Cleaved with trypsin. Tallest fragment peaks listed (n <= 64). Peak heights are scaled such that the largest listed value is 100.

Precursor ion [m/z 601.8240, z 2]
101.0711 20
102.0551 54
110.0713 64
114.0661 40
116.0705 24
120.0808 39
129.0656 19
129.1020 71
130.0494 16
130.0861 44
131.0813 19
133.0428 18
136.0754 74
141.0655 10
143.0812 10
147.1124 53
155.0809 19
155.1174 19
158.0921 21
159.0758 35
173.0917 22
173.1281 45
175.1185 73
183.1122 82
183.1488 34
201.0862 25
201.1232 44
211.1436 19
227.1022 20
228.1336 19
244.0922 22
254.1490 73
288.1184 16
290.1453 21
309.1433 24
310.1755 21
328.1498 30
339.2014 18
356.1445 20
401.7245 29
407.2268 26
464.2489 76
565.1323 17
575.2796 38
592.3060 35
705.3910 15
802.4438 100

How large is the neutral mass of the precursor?
Applying (m/z − 1.00728) × 2 yields 1201.633 Da.

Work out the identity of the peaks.
* 147.1124 = y1 +K
* 310.1755 = y2 +Y
* 407.2268 = y3 +P
* 464.2489 = y4 +G
* 592.3060 = y5 +Q
* 705.3910 = y6 +I
* 802.4438 = y7 +P
* 401.7245 = y7²⁺
* 201.1232 = b2 +LS
* 129.1020 = y1-H2O
* 130.0861 = y1-NH3
* 575.2796 = y5-NH3
* 183.1122 = b2-H2O
* 254.1490 = b3-H2O
* 173.1281 = a2
* 131.0813 = internal-SA-CO
* 141.0655 = internal-SA-H2O
* 155.0809 = internal-GP
* 159.0758 = internal-SA
* 173.0917 = internal-AE-CO
* 183.1488 = internal-PI-CO
* 201.0862 = internal-AE
* 211.1436 = internal-PI
* 227.1022 = internal-EP
* 288.1184 = internal-SAE
* 339.2014 = internal-PIQ
* 101.0711 = imm(Q)
* 102.0551 = imm(E)
* 136.0754 = imm(Y)

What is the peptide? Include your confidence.
#1 LSAEPIQGPYK [0.99]

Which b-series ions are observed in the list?
b2.